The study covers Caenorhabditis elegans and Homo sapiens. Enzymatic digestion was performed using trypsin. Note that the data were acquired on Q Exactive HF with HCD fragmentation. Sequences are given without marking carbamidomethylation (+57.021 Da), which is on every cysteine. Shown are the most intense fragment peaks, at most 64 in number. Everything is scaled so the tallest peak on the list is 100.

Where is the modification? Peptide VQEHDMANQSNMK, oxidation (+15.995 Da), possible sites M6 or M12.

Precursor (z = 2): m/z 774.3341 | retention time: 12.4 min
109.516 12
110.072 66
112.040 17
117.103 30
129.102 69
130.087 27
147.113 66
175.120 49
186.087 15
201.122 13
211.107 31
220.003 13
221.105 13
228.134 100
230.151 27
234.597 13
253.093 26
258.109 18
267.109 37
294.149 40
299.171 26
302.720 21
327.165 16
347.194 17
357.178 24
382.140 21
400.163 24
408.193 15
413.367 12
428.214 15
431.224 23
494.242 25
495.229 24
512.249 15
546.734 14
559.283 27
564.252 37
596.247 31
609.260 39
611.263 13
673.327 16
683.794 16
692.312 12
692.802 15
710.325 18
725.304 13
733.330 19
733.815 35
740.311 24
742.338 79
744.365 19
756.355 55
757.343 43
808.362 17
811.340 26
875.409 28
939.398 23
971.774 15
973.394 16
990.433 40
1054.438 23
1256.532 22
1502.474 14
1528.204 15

The modification sits at M12, so the peptide is VQEHDMANQSNM[Oxidation]K. The modification must be on M12, not on M6, to fit y2 at 294.149, y4 at 495.229 and b7 at 811.340.

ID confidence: 99%
Peak assignments: immonium H at 110.072 | y1-H2O at 129.102 | y1-NH3 at 130.087 | y1 at 147.113 | b2-NH3 at 211.107 | b2 at 228.134 | y2-CH4SO at 230.151 | y2 at 294.149 | b3 at 357.178 | y3 at 408.193 | y4-CH4SO at 431.224 | b4 at 494.242 | y4 at 495.229 | y5-CH4SO at 559.283 | y10-CH4SO^2 at 564.252 | y10^2 at 596.247 | b5 at 609.260 | y6-CH4SO at 673.327 | b6 at 740.311 | precursor-CH4SO^2 at 742.338 | y7-CH4SO at 744.365 | y7 at 808.362 | b7 at 811.340 | y8-CH4SO at 875.409 | y8 at 939.398 | y9-CH4SO at 990.433 | y9 at 1054.438 | y11-CH4SO at 1256.532